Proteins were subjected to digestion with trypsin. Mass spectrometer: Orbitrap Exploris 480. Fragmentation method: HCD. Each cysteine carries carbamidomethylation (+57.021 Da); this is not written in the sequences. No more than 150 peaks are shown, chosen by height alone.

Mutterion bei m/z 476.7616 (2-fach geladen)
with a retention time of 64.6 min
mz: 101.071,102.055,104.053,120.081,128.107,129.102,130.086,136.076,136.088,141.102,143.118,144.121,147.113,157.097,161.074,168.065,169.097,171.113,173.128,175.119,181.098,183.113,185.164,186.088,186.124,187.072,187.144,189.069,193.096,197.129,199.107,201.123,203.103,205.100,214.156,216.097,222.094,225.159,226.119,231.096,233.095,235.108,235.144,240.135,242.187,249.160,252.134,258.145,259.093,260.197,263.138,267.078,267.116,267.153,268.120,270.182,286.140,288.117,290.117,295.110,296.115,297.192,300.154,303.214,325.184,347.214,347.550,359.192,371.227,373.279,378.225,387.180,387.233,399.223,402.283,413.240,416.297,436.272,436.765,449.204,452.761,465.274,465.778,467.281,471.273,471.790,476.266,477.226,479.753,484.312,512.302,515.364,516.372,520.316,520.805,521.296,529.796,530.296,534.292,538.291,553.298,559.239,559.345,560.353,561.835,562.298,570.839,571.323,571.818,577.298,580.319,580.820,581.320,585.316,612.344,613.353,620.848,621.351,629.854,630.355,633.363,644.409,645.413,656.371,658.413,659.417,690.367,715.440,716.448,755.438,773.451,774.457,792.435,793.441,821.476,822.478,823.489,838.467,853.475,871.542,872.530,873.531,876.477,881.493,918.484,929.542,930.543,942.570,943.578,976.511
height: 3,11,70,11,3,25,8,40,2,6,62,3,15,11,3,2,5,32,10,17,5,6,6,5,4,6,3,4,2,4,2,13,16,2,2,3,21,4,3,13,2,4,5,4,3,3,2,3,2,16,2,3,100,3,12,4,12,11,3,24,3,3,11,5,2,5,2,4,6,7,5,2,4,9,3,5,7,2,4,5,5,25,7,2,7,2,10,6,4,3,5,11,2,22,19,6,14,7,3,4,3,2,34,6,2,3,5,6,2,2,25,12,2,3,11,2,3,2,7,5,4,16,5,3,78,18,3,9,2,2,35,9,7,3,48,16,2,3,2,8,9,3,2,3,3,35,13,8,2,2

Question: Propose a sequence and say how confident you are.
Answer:
1) MYVGEILK, 99%

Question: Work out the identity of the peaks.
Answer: immonium E 102.06, immonium M 104.05, y1-H2O 129.10, y1-NH3 130.09, immonium Y 136.08, y1 147.11, y2-H2O 242.19, y2 260.20, a2 267.12, a2 M+1 268.12, internal VGE 286.14, b2 295.11, b2 M+1 296.12, internal GEI 300.15, y3 373.28, internal VGEI 399.22, internal GEIL 413.24, internal YVGE 449.20, y4-H2O 484.31, y5 559.35, y5 M+1 560.35, y6 658.41, y6 M+1 659.42, y7 821.48, y7 M+1 822.48
Probably co-isolated: GLVTEGVEEVIKR, 3+, precursor 476.94. Ions: b2 171.11, y1 175.12, b3 270.18, y2 303.21, b4 371.23, y3 416.30, y4 515.36, y5 644.41, y6 773.45, y8 929.54